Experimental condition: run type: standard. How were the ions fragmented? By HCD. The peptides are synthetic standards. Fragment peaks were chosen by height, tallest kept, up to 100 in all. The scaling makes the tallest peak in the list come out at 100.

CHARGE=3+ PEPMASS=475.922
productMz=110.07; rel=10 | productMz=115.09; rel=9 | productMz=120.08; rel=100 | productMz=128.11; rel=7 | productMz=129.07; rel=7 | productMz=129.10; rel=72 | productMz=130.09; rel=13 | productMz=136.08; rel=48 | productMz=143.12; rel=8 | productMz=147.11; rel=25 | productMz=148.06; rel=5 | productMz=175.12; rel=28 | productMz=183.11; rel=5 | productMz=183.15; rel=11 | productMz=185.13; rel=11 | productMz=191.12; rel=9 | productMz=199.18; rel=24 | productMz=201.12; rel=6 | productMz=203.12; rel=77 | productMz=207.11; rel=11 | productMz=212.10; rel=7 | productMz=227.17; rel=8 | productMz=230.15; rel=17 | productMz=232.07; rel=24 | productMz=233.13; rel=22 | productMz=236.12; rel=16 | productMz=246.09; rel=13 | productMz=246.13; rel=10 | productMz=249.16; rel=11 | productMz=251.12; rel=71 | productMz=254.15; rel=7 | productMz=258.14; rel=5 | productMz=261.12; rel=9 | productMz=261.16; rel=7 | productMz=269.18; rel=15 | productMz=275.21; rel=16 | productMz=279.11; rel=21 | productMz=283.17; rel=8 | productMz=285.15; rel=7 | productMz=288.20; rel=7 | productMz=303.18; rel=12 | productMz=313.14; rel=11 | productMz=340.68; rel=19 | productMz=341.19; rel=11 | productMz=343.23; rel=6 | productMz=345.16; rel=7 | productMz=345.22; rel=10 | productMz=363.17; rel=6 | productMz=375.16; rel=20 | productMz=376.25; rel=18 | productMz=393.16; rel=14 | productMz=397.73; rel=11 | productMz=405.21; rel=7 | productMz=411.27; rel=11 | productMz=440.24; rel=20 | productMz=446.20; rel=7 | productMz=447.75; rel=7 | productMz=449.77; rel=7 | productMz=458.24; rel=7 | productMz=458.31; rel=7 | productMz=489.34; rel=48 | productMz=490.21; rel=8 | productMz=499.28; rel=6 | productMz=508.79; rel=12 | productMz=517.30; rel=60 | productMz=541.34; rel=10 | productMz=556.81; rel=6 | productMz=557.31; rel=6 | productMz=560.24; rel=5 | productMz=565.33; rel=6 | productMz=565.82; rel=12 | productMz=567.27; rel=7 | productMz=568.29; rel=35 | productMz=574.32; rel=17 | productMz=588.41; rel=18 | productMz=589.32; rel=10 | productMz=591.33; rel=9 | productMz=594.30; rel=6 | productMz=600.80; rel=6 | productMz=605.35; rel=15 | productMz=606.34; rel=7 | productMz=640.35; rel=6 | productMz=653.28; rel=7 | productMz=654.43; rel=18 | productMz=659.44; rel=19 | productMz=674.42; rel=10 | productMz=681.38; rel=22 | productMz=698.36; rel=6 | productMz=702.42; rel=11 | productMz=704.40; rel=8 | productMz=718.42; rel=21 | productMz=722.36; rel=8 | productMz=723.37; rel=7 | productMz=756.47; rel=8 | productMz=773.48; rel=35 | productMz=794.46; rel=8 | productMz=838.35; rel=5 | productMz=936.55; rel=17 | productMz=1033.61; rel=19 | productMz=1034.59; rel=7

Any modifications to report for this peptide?
No reportable modification.

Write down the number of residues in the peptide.
12 residues long.

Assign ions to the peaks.
imm F (120.08) | y1-H2O (129.10) | y1-NH3 (130.09) | imm Y (136.08) | y1 (147.11) | a2 (251.12) | y2 (275.21) | b2 (279.11) | internal NAV (285.15) | internal LTK (343.23) | internal NPY (375.16) | y3 (376.25) | b3 (393.16) | internal PYNA (446.20) | y4 (489.34) | b4 (490.21) | y9-NH3++ (508.79) | y9++ (517.30) | y10-H2O++ (565.33) | y10-NH3++ (565.82) | y10++ (574.32) | y5 (588.41) | b5 (653.28) | y6 (659.44) | y7-NH3 (756.47) | y7 (773.48) | b7 (838.35) | y8 (936.55) | y9 (1033.61)

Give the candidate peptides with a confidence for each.
FMNPYNAVLTKK, probability 99%

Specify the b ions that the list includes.
b2, b3, b4, b5 and b7.

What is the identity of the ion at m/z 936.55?
m/z 936.55: y8, the last 8 residues (YNAVLTKK), charge 1+.

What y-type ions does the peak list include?
y1, y2, y3, y4, y5, y6, y7, y8, y9 and y10.